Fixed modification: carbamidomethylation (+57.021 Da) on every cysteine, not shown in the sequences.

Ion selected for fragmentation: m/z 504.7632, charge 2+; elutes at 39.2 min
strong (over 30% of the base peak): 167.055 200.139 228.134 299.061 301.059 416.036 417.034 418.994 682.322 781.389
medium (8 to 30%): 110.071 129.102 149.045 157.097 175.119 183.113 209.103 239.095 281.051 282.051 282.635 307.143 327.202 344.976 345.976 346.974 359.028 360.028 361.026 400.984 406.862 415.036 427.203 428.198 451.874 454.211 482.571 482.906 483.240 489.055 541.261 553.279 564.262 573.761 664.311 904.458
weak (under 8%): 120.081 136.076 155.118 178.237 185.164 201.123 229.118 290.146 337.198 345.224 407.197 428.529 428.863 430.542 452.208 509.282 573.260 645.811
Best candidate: NLVEVFCK (confidence 0.99)
Modifications: only the fixed ones
Calculated mass: 1007.5110 Da
Mass error: +0.8 ppm
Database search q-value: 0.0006
Observed mass: 1007.512 Da
Fragment annotation:
- y2, 307.143
- y3, 454.211
- y4, 553.279
- y5, 682.322
- y6, 781.389
- b2, 228.134
- b3, 327.202
- y1-H2O, 129.102
- y5-H2O, 664.311
- a2, 200.139
- F immonium, 120.081

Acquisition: Sample: Arabidopsis thaliana. Conditions of this sample: material: seedlings, MIK2-HA gel band; genotype: 35S::MIK2-HA overexpression; time: 2 weeks; medium: 1/2 MS plates; extract: anti-HA immunoprecipitation, in-gel trypsin digest. Protease: trypsin. Instrument = Orbitrap Fusion Lumos; fragmentation = HCD.